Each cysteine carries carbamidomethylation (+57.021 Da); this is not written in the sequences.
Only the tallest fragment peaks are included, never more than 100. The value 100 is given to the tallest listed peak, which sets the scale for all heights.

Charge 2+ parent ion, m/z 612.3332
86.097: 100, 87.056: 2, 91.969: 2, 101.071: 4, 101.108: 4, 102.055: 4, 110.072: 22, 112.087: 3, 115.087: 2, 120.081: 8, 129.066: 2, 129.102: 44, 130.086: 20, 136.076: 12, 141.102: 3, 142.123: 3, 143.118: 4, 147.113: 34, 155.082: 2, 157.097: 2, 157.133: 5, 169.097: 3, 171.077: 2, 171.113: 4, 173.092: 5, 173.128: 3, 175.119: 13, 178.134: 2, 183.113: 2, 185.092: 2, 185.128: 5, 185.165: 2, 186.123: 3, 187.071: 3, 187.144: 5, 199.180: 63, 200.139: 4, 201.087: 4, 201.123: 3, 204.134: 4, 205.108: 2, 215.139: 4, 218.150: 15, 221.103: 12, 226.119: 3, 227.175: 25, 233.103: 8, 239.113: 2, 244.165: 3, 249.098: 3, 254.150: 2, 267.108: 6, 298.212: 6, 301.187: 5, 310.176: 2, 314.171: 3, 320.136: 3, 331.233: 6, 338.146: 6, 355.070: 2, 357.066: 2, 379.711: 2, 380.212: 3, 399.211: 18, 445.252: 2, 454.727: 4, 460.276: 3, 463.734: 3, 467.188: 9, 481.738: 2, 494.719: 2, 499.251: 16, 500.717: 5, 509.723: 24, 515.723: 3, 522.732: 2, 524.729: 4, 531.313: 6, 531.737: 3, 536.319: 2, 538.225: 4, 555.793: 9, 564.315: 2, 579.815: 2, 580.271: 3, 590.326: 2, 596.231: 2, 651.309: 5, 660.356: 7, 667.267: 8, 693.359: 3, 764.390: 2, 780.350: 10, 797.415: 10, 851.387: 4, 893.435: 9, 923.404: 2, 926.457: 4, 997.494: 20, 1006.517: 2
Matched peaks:
ion	m/z
y1 +K	147.113
y2 +A	218.150
y3 +L	331.233
y4 +E	460.276
y5 +A	531.313
y6 +E	660.356
y7 +H	797.415
y7++	399.211
y8 +E	926.457
y8++	463.734
y9 +A	997.494
y9++	499.251
y10++ +I	555.793
b2 +LI	227.175
b3 +A	298.212
b5 +EH	564.315
b6 +E	693.359
b7 +A	764.390
b8 +E	893.435
b9 +L	1006.517
y1-H2O	129.102
y1-NH3	130.086
y2-H2O	200.139
y2-NH3	201.123
y8-H2O++	454.727
a2	199.180
a5	536.319
internal IA-CO	157.133
internal AE-CO	173.092
internal IA	185.128
internal AE	201.087
internal EH-CO	239.113
internal EH-H2O	249.098
internal EH	267.108
internal IAE	314.171
internal AEH-H2O	320.136
internal AEH	338.146
internal AEHE	467.188
imm. L/I	86.097
imm. K	101.108
imm. E	102.055
imm. H	110.072
Call: LIAEHEAELAK [fairly high, 90%]
Modified residues: none
Formula: C54H90N14O18
Explained intensity: 69%
Cleavages seen: 10 of 10
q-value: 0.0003
Measured neutral mass: 1222.652 Da
Order taken from the database: none

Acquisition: Protease: trypsin. Fragmentation: HCD; instrument: Q Exactive.